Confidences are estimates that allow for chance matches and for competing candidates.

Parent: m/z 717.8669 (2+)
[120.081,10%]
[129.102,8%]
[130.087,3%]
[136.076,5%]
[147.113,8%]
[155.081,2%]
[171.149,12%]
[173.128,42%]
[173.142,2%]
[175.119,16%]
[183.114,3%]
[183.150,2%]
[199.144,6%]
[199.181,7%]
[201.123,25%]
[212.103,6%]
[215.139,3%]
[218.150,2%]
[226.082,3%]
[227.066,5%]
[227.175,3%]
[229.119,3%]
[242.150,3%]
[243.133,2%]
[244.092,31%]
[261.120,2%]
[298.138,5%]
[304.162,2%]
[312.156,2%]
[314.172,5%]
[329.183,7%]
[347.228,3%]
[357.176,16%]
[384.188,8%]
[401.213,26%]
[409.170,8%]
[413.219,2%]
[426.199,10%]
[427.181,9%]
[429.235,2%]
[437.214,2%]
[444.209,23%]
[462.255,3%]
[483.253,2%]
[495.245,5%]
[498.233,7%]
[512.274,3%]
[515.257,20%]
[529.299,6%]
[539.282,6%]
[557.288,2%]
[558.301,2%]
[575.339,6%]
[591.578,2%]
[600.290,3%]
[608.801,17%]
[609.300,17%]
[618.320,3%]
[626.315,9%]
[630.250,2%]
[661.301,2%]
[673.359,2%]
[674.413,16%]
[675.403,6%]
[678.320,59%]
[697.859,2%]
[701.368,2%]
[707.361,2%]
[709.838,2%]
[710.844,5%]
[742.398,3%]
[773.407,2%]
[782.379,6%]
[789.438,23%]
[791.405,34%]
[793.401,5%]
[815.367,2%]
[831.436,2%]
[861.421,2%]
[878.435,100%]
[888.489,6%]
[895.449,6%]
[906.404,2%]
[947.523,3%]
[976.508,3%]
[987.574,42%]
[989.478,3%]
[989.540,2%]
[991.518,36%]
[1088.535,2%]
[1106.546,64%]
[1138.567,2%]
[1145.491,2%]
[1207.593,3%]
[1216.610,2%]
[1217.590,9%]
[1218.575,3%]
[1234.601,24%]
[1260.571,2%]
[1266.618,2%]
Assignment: SLQDLSIYNPER
Confidence in the match: 0.99
Modifications: none
Elemental formula: C62H99N17O22
Calculated mass: 1433.7151 Da
Precursor mass error: +2.9 ppm
Share of listed intensity explained: 67%
Species: Homo sapiens
Observed mass: 1433.719 Da
Order taken from the database: S1-L2
Fragment assignments: 136.076: immonium Y; 173.128: a2; 175.119: y1; 183.114: b2-H2O; 201.123: b2; 212.103: internal NP; 229.119: internal DL; 242.150: internal LQ; 244.092: internal QD; 304.162: y2; 312.156: b3-NH3; 329.183: b3; 357.176: internal LQD; 384.188: y3-NH3; 401.213: y3; 426.199: b4-H2O; 427.181: b4-NH3; 429.235: internal DLSI; 444.209: b4; 498.233: y4-NH3; 515.257: y4; 529.299: a5; 539.282: b5-H2O; 557.288: b5; 608.801: y10-H2O++; 609.300: y10-H2O++ iso1; 626.315: b6-H2O; 678.320: y5; 791.405: y6; 878.435: y7; 991.518: y8; 1088.535: y9-H2O; 1106.546: y9; 1234.601: y10

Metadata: The sample is from Homo sapiens. The sample: run type: fraction series; strain: HEK293; material: cells; fraction: 07. The experiment used HCD for fragmentation.